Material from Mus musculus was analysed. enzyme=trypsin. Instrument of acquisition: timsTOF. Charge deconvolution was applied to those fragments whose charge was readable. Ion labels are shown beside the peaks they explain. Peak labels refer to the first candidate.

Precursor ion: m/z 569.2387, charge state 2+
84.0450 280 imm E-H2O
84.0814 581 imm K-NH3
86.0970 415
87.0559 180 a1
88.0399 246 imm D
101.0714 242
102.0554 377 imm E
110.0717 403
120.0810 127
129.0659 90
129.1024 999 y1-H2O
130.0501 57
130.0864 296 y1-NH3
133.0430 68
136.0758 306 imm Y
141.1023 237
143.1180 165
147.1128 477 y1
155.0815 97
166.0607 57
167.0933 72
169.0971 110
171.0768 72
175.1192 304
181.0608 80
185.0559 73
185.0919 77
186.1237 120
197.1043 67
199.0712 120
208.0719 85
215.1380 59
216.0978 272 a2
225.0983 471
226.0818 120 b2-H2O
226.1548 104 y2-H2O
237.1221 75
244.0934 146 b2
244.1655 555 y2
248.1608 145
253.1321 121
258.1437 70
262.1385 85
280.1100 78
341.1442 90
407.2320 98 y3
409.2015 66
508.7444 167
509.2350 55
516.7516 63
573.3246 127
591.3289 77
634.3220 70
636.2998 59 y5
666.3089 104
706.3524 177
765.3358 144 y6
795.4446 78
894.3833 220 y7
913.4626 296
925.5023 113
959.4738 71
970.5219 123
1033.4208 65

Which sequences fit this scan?
NEEENDYPK
Assignment confidence: 0.99
Other possibilities: none in contention

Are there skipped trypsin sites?
It has none.

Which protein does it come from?
Mndal (D0QMC6), residues 21 to 29.

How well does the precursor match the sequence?
The m/z calculates to 569.2384, so the error is +0.6 ppm.

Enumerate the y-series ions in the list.
y1, y2, y3, y5, y6 and y7.